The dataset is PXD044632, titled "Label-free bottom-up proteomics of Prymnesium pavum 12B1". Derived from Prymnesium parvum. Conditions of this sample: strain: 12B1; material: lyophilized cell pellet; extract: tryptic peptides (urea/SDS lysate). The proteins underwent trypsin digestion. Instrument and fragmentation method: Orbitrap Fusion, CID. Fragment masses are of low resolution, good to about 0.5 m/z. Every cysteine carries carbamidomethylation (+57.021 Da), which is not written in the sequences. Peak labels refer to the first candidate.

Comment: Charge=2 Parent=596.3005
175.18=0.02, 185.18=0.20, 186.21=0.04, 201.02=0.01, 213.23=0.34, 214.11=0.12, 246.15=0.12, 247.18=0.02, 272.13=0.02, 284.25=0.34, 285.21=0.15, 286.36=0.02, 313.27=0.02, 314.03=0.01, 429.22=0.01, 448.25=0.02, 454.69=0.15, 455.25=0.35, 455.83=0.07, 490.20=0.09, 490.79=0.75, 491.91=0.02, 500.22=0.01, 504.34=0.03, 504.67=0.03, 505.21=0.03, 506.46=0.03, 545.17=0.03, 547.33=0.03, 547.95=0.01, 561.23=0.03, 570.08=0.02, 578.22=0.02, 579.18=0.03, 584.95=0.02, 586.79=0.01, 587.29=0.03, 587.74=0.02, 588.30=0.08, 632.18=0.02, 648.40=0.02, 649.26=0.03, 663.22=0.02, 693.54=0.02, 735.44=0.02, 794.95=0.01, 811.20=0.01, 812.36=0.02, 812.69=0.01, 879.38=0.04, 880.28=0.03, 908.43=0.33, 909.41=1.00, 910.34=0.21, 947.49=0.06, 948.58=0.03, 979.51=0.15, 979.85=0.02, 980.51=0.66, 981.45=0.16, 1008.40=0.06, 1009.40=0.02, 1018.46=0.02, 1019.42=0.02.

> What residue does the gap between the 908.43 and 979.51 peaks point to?
Observed 71.08, residue mass 71.04, matched to alanine (A).

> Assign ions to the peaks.
175.18  y1 +R
246.15  y2 +A
490.20  y4 +ED
561.23  y5 +A
908.43  y8 +PYS
454.69  y8(2+)
979.51  y9 +A
213.23  b2 +VI
284.25  b3 +A
185.18  a2
587.29  parent-H2O(2+)

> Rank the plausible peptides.
* VIAPYSAEDAR, probability 99%